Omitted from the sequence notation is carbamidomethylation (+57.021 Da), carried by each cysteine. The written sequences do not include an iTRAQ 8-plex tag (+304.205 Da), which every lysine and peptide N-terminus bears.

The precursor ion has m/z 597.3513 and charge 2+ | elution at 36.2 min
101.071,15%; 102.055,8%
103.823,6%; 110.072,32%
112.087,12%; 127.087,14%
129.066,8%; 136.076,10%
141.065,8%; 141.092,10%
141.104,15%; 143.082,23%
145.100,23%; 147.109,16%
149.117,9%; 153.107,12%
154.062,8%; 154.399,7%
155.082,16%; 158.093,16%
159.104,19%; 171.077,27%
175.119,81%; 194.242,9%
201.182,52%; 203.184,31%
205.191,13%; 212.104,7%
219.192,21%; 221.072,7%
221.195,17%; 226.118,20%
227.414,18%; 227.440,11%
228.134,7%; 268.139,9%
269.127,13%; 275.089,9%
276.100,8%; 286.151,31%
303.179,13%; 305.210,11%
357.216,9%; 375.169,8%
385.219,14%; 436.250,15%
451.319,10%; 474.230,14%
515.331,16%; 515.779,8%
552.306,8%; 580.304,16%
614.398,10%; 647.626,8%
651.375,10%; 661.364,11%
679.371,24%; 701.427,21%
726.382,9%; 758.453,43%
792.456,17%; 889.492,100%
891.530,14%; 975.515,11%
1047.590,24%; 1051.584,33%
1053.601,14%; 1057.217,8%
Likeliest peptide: MGSVLVQR [near certain]
Theoretical neutral mass: 1192.6905 Da
Error: -2.0 ppm
Bond coverage: 7 of 7
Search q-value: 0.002
Protein match: Protein PML (PML, A0A8C2P6G4)
Species: Capra hircus
Fragment annotation:
101.071 imm Q
112.087 imm R-NH3
158.093 y1-NH3
175.119 y1
286.151 y2-NH3
303.179 y2
305.210 whole tag
357.216 internal-GSVL
385.219 y3-NH3
436.250 b1
515.331 y4
552.306 a3
580.304 b3
614.398 y5
651.375 a4
661.364 b4-H2O
679.371 b4
701.427 y6
758.453 y7
792.456 b5
891.530 b6

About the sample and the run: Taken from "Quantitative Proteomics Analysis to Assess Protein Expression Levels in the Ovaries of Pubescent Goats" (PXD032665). Sample: Capra hircus. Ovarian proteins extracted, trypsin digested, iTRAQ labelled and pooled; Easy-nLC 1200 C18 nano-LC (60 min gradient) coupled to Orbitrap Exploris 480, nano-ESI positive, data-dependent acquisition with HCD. Experimental condition: strain: Anhui white goat; material: ovary; itraq mix: prepubertal and pubertal ovaries. Digested with trypsin.